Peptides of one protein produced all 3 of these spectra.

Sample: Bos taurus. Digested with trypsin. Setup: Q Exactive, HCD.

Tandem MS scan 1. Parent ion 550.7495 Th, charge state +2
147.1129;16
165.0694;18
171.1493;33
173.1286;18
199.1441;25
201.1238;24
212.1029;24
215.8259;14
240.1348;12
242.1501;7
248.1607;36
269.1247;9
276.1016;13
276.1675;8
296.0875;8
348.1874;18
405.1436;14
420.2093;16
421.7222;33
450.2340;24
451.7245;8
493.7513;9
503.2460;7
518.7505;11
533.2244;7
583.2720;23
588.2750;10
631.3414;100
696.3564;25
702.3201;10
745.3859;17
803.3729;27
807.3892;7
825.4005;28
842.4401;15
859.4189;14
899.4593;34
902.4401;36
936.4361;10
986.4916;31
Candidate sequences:
- M[Oxidation]QELYGDTK (near certain)
Fragment ions:
- y1+, 147.1129
- b2-CH4SO+, 212.1029
- y2+, 248.1607
- b2+, 276.1016
- b3+, 405.1436
- y4+, 420.2093
- precursor-CH4SO++, 518.7505
- y5+, 583.2720
- y6+, 696.3564
- y7-H2O+, 807.3892
- y7+, 825.4005
- y8-NH3+, 936.4361
Probable co-eluting peptide: LSGPNPSVSNK (2+), giving b2+ 201.1238, y3+ 348.1874, y6+ 631.3414, y7+ 745.3859, y8+ 842.4401, y9+ 899.4593, y10+ 986.4916

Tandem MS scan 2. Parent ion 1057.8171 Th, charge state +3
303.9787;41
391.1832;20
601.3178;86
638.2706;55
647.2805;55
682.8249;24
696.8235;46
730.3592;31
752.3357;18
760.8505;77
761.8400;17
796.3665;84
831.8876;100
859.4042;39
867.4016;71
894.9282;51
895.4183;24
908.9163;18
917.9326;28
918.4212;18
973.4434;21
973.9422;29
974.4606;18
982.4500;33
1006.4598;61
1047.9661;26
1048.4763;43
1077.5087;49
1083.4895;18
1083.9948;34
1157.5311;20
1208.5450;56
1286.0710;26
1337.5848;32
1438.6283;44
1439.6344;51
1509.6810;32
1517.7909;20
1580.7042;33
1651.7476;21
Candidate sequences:
- HFSEHPGTSQANVQAAATEMAFEEPIDEK (near certain)
Fragment ions:
- y3+, 391.1832
- y5+, 601.3178
- b5+, 638.2706
- b12++, 647.2805
- b13++, 696.8235
- y6+, 730.3592
- b14-NH3++, 752.3357
- b14++, 760.8505
- b15++, 796.3665
- b16++, 831.8876
- y7+, 859.4042
- b17++, 867.4016
- b18-H2O++, 908.9163
- b18++, 917.9326
- b19-H2O++, 973.4434
- b19-NH3++, 973.9422
- b19++, 982.4500
- y8+, 1006.4598
- b20++, 1047.9661
- b20++ isotope, 1048.4763
- y9+, 1077.5087
- b21++, 1083.4895
- b21++ isotope, 1083.9948
- y10+, 1208.5450
- b24++, 1286.0710
- y11+, 1337.5848
- y12+, 1438.6283
- b27-H2O++, 1439.6344
- y13+, 1509.6810
- y14+, 1580.7042
- y15+, 1651.7476

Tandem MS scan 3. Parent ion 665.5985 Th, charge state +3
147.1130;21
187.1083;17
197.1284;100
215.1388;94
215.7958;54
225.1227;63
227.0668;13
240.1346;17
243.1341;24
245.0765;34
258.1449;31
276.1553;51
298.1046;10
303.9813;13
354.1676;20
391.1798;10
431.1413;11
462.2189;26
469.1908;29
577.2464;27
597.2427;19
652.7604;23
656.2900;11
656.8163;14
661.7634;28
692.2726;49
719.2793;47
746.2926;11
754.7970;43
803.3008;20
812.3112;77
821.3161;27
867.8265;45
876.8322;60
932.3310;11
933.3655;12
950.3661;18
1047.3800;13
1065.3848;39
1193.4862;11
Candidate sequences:
- ELEDADEKDEEDDADEK (near certain)
Fragment ions:
- y1+, 147.1130
- a2+, 215.1388
- b2-H2O+, 225.1227
- int. ED-H2O, 227.0668
- b2+, 243.1341
- int. ED, 245.0765
- y2-H2O+, 258.1449
- y2+, 276.1553
- b3-H2O+, 354.1676
- y3+, 391.1798
- int. EDAD, 431.1413
- y4+, 462.2189
- b4-H2O+, 469.1908
- y5+, 577.2464
- y10++, 597.2427
- y11-H2O++, 652.7604
- y11++, 661.7634
- y6+, 692.2726
- y12++, 719.2793
- y13++, 754.7970
- y7-H2O+, 803.3008
- y14++, 812.3112
- y7+, 821.3161
- y15-H2O++, 867.8265
- y15++, 876.8322
- y16++, 933.3655
- y8+, 950.3661
- y9-H2O+, 1047.3800
- y9+, 1065.3848
- y10+, 1193.4862

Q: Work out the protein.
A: 17S U2 SnRNP complex component HTATSF1 (HTATSF1, A0A3Q1ML81).

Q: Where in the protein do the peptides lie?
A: MQELYGDTK (18-26), HFSEHPGTSQANVQAAATEMAFEEPIDEK (401-429), ELEDADEKDEEDDADEK (672-688).

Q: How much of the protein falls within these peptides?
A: 55 of 773 residues; coverage 7%.